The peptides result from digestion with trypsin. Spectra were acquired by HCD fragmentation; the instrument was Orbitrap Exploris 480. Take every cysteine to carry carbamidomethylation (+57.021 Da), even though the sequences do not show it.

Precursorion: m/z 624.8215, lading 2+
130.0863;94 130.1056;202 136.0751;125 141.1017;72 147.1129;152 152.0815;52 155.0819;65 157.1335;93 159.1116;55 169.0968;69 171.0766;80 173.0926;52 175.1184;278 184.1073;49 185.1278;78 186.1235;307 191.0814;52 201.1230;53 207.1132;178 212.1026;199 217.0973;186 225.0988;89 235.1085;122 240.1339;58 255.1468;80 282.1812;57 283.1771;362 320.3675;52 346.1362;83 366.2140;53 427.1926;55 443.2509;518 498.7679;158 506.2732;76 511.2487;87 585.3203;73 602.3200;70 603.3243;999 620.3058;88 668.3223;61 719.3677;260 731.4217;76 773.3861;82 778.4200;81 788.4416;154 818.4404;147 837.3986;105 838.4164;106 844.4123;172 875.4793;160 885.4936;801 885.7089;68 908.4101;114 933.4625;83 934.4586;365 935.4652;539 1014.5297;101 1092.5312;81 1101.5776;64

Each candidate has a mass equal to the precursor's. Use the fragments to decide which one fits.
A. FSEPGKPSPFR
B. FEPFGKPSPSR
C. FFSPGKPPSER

A: FSEPGKPSPFR. Matched ions (b and y): 11 for A, 3 for B and 2 for C.

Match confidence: 99%
Fragment annotation:
internal PG 155.0819
y1 175.1184
internal GK 186.1235
a2 207.1132
b2-H2O 217.0973
b2 235.1085
internal PGK 283.1771
b3-H2O 346.1362
y6(2+) 366.2140
y8(2+) 443.2509
y9-H2O(2+) 498.7679
y4 506.2732
y5-H2O 585.3203
y5 603.3243
y6 731.4217
y7 788.4416
y8 885.4936
y9 1014.5297
y10 1101.5776